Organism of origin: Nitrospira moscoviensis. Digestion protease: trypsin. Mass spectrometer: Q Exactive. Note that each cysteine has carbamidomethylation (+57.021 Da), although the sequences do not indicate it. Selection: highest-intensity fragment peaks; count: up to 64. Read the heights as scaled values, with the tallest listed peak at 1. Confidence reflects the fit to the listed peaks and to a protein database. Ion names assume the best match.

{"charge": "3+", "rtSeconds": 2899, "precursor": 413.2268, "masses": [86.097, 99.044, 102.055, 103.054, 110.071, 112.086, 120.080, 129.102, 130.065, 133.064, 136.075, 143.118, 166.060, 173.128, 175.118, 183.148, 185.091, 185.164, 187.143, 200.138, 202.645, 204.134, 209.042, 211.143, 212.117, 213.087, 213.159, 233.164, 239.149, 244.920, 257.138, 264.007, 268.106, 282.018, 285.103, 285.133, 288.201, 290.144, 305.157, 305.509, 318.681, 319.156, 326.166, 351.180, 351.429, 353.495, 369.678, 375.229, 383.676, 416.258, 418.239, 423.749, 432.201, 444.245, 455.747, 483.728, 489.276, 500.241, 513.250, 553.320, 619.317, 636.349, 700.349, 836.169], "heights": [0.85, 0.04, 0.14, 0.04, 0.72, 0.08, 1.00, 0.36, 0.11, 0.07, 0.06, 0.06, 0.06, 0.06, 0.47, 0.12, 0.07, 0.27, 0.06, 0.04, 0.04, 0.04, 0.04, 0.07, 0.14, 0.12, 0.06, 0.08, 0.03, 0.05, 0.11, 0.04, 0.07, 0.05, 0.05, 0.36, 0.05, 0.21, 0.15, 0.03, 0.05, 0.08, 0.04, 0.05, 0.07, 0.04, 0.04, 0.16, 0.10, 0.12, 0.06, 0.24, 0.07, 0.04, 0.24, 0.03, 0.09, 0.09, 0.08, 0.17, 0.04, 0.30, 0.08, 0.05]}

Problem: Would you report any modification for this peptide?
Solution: Yes, this peptide carries oxidation on M6.

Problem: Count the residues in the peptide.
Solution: A total of 10 residues.

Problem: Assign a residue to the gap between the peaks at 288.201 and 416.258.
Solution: The observed gap, 128.057, agrees with the residue mass of glutamine (Q), 128.059.

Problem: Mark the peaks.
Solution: 86.10 -> immonium L/I, 110.07 -> immonium H, 112.09 -> immonium R-NH3, 175.12 -> y1, 185.16 -> a2, 213.16 -> b2, 288.20 -> y2, 326.17 -> internal-LDP, 416.26 -> y3, 423.75 -> y7-CH4SO++, 455.75 -> y7++, 553.32 -> y4, 636.35 -> y5-CH4SO, 700.35 -> y5

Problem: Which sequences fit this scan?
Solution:
1. VLDPLM[Oxidation]HQLR (confidence 99%)

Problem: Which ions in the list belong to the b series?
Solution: b2.

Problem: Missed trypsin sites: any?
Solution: No missed sites.